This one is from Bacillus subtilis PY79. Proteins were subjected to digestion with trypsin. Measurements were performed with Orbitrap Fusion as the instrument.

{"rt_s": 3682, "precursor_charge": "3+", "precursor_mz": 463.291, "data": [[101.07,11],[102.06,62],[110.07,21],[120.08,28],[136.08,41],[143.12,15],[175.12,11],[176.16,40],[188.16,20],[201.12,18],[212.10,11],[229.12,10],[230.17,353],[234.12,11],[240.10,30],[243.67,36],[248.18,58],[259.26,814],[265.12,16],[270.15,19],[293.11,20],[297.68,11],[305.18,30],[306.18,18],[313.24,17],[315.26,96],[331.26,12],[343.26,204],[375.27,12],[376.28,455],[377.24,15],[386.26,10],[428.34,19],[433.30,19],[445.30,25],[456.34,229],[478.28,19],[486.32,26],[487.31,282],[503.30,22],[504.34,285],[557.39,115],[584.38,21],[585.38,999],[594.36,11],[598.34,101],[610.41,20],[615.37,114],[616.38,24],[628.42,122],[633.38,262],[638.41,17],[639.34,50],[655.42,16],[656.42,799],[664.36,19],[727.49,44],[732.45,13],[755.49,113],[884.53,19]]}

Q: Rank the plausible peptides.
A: [TMT6plex]-ILEAVEQK[TMT6plex]
Estimated confidence: almost certain

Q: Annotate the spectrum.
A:
101.07	imm. Q
102.06	imm. E
201.12	int(VE-CO)
229.12	int(VE)
230.17	whole tag
315.26	a1
343.26	b1
376.28	y1
428.34	a2
456.34	b2
486.32	y2-H2O
487.31	y2-NH3
504.34	y2
557.39	a3
585.38	b3
615.37	y3-H2O
628.42	a4
633.38	y3
638.41	b4-H2O
656.42	b4
727.49	a5
732.45	y4
755.49	b5
884.53	b6